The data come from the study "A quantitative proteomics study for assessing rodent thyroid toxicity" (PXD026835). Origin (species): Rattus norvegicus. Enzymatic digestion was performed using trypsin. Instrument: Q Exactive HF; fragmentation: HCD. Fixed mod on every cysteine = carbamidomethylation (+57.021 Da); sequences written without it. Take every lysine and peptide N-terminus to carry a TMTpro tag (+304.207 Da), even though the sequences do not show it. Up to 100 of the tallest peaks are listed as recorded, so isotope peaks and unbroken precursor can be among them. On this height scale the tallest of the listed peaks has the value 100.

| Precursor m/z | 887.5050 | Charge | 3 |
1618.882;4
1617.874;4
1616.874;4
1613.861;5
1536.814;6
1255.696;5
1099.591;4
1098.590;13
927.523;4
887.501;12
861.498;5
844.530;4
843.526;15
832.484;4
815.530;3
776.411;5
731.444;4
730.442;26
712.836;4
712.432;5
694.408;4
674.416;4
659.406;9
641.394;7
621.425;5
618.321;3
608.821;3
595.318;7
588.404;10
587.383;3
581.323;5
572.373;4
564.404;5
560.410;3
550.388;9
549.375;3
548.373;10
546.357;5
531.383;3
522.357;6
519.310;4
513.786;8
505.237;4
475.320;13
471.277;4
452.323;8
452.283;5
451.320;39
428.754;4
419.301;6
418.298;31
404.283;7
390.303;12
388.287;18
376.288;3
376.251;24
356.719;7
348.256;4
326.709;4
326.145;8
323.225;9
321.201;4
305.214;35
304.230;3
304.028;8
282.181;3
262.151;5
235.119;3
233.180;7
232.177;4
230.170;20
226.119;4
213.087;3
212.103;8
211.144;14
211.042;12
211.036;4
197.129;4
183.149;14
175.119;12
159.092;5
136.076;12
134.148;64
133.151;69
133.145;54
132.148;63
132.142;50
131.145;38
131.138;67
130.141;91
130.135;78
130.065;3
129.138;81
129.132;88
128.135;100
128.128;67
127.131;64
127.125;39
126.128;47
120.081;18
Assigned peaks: 126.128 [reporter], 127.125 [reporter], 127.131 [reporter], 128.128 [reporter], 128.135 [reporter], 129.132 [reporter], 129.138 [reporter], 130.135 [reporter], 130.141 [reporter], 131.138 [reporter], 131.145 [reporter], 132.142 [reporter], 132.148 [reporter], 133.145 [reporter], 133.151 [reporter], 134.148 [reporter], 175.119 [y1], 212.103 [int GGP], 262.151 [y2], 282.181 [int ALP], 305.214 [whole tag], 326.145 [int PNN], 348.256 [a1], 376.251 [b1], 505.237 [y5], 572.373 [b3], 618.321 [y6], 641.394 [b4-H2O], 659.406 [b4], 712.432 [b5-H2O], 730.442 [b5], 731.444 [b5 M+1], 815.530 [a6], 843.526 [b6], 844.530 [b6 M+1], 887.501 [precursor+++], 927.523 [y9], 1098.590 [y12], 1099.591 [y12 M+1], 1536.814 [y16]
Suggested sequence: APVSALPLAPNNLGGGPIVLGGESR
Match probability: 0.99
Modified residues: only the fixed ones
Formula: C112[13C]7H199N31[15N]2O35
Theoretical neutral mass: 2659.4982 Da
Error: -1.9 ppm
Intensity explained: 74%
Backbone bonds with an ion: 12 of 24
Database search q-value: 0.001
Precursor neutral mass: 2659.493 Da
Stretches of unproven order: P2-V3, P7-A9, P10-L13, P17-V19, G21-E23